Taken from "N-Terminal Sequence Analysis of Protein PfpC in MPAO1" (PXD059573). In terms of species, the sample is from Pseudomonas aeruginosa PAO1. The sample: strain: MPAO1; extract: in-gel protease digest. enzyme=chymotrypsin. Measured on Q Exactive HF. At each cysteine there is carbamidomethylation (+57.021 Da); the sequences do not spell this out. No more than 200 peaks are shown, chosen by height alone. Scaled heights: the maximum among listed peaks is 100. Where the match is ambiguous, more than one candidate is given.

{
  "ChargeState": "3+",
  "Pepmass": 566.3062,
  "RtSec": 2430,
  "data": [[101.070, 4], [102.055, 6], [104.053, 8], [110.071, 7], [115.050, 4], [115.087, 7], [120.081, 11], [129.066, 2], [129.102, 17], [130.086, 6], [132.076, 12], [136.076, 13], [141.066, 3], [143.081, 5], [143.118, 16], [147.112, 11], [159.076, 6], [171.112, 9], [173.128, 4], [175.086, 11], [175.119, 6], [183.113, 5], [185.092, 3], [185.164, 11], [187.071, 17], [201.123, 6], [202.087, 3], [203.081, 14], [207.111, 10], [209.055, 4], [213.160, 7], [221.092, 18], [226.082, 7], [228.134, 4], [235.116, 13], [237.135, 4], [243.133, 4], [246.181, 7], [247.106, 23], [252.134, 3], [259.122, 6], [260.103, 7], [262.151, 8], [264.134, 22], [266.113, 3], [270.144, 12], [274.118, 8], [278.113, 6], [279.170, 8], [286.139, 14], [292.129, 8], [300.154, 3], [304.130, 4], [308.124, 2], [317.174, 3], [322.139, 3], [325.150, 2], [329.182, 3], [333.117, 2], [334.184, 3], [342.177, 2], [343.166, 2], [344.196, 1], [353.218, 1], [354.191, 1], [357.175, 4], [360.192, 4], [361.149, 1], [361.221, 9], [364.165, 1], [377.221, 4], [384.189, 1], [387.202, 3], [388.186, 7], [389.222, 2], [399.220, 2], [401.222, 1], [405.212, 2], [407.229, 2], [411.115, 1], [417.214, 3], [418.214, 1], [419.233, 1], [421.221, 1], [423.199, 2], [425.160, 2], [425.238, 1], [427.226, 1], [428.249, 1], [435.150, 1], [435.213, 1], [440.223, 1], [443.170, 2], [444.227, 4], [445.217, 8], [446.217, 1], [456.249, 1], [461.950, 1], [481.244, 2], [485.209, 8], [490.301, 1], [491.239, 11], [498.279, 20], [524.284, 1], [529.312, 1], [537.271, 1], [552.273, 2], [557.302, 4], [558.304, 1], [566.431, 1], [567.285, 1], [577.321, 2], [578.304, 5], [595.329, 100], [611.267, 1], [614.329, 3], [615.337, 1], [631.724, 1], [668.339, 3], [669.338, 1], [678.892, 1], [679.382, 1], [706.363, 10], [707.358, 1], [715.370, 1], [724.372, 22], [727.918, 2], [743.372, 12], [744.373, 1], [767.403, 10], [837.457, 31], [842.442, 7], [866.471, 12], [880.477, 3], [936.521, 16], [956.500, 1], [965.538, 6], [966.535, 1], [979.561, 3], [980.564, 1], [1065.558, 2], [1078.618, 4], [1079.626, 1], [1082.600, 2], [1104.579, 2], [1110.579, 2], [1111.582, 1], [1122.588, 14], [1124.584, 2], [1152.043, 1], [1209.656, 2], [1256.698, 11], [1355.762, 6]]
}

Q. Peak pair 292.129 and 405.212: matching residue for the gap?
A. Between the peaks lies a gap of 113.083, matching leucine or isoleucine (L/I), for which the residue mass is 113.084.

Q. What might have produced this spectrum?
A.
1. QYIGIGEVLEPHVSR: 99%

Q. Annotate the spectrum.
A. 175.119 y1, 262.151 y2, 361.221 y3, 498.279 y4, 595.329 y5, 724.372 y6, 837.457 y7, 419.233 y7 2+, 936.521 y8, 1065.558 y9, 1122.588 y10, 292.129 b2, 405.212 b3, 344.196 y3-NH3, 577.321 y5-H2O, 578.304 y5-NH3, 706.363 y6-H2O, 524.284 y9-H2O 2+, 1104.579 y10-H2O, 274.118 b2-H2O, 387.202 b3-H2O, 388.186 b3-NH3, 444.227 b4-H2O, 557.302 b5-H2O, 614.329 b6-H2O, 743.372 b7-H2O, 842.442 b8-H2O, 956.500 b9-NH3, 101.070 a1, 264.134 a2, 377.221 a3, 143.118 int. IG-CO, 159.076 int. GE-CO, 171.112 int. IG, 185.164 int. VL-CO, 187.071 int. GE, 213.160 int. VL, 228.134 int. GIG, 237.135 int. HV, 243.133 int. LE, 286.139 int. GEV, 300.154 int. IGE, 334.184 int. PHV, 357.175 int. GIGE, 421.221 int. PHVS, 102.055 imm(E), 110.071 imm(H), 136.076 imm(Y), 558.304 b5-H2O isotope, 615.337 b6-H2O isotope, 744.373 b7-H2O isotope

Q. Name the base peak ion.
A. What appears at m/z 595.329 is y5, namely the last 5 residues (PHVSR), charge 1+.

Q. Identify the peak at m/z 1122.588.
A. You are looking at y10 at m/z 1122.588, which corresponds to the last 10 residues (GEVLEPHVSR), charge 1+.

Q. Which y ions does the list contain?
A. y1, y2, y3, y4, y5, y6, y7, y8, y9 and y10.

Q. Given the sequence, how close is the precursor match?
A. Theoretical m/z = 566.3054, thus error = +1.4 ppm.